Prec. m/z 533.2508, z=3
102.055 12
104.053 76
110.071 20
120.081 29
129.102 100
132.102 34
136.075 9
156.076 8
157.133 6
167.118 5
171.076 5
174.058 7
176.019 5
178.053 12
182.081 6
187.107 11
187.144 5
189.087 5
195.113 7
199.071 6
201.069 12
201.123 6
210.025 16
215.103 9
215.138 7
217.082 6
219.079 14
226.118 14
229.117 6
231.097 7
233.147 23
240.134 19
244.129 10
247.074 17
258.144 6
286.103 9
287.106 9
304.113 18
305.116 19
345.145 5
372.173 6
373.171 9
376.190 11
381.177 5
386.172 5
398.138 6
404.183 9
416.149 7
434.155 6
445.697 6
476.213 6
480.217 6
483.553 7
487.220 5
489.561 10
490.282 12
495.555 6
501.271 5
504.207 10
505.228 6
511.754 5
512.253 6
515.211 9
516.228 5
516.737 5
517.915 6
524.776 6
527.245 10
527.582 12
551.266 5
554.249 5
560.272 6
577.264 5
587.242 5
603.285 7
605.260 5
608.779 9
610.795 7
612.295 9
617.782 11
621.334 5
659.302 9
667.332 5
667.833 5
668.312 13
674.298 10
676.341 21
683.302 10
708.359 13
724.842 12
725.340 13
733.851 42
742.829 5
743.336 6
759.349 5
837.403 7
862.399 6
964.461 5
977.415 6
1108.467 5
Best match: MDKEKEESMKETL
Assignment confidence: confident
Mods: none | Mass error: -4.3 ppm | Matched intensity: 41% | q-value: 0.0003 | Observed mass: 1596.731 Da
Peak labels: 102.055 = immonium E, 104.053 = immonium M, 132.102 = y_1, 215.138 = y_2-H2O, 219.079 = a_2, 233.147 = y_2, 247.074 = b_2, 372.173 = b_6-H2O²⁺, 373.171 = internal DKE, 381.177 = b_6²⁺, 445.697 = b_7²⁺, 476.213 = a_4, 480.217 = b_8-H2O²⁺, 490.282 = y_4, 504.207 = b_4, 516.228 = internal EKEE, 527.245 = prec-H2O³⁺, 527.582 = prec-NH3³⁺, 603.285 = y_10-H2O²⁺, 612.295 = y_10²⁺, 621.334 = y_5, 667.332 = y_11-H2O²⁺, 667.833 = y_11-NH3²⁺, 674.298 = b_11-H2O²⁺, 676.341 = y_11²⁺, 683.302 = b_11²⁺, 708.359 = y_6, 724.842 = y_12-H2O²⁺, 725.340 = y_12-NH3²⁺, 733.851 = y_12²⁺, 743.336 = b_6-H2O, 837.403 = y_7, 977.415 = b_8, 1108.467 = b_9

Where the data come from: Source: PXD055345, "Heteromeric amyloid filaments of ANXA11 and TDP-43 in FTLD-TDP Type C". Sample species: Homo sapiens. Recorded for this sample: material: prefrontal cortex, sarkosyl-insoluble filament extract; clinical group: FTLD-TDP type C; extract: sarkosyl-insoluble, chymotrypsin digest; fraction: 1. Enzymatic digestion was performed using chymotrypsin. Instrument used: Q Exactive Plus. Fragmentation used: HCD.